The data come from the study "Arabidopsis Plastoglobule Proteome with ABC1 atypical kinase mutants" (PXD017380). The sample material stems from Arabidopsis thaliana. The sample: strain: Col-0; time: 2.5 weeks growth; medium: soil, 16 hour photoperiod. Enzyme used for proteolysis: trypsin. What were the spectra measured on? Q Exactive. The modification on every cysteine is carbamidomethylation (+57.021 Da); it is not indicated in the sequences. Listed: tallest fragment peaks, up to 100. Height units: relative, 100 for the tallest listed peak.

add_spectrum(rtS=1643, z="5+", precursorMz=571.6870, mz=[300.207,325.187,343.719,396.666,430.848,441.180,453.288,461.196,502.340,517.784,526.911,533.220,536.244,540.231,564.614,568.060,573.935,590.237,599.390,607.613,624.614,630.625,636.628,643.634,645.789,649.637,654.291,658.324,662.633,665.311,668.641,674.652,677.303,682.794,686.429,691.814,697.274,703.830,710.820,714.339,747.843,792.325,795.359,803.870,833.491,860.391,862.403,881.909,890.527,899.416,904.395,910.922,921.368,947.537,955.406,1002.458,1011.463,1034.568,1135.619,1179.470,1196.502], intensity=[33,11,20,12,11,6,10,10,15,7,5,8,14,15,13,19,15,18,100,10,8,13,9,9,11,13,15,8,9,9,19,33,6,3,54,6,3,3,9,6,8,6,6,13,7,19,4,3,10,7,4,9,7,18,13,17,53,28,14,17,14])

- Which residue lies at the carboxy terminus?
  K, that is, lysine.

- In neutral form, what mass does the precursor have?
  2853.399 Da, from (m/z − 1.00728) × 5.

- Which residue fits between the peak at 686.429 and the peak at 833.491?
  The separation is 147.062, consistent with phenylalanine (F) at residue mass 147.068.

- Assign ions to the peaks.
  y4 = 502.340, y5 +P = 599.390, y6 +S = 686.429, y6^2 = 343.719, y7 +F = 833.491, y8 +G = 890.527, y9 +G = 947.537, y10 +S = 1034.568, y10^2 = 517.784, y11 +T = 1135.619, b4 = 441.180, b5 +V = 540.231, b6 +H = 677.303, b7 +D = 792.325, b7^2 = 396.666, b8 +E = 921.368, b8^2 = 461.196, b10^2 +SG = 533.220, b11 +N = 1179.470, b11^2 = 590.237, b12^2 +K = 654.291, b13^2 +I = 710.820, b15^2 +GE = 803.870, b15^3 = 536.244, b16^2 +I = 860.391, b16^3 = 573.935, b17^2 +T = 910.922, b17^3 = 607.613, b18^3 +S = 636.628, b20^2 +GG = 1011.463, b20^3 = 674.652, b15-NH3^2 = 795.359, b20-H2O^2 = 1002.458, internal-PNL = 325.187, internal-PNLK = 453.288

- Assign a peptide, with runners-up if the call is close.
  SHSEVHDESGNKIGEITSGGFSPNLKK - secure

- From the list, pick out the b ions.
  b4, b5, b6, b7, b8, b10, b11, b12, b13, b15, b16, b17, b18 and b20.

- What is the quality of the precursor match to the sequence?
  A theoretical m/z of 571.6851 puts the error at +3.3 ppm.

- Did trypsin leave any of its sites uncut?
  The enzyme failed to cut after K12 and K26, giving a count of 2.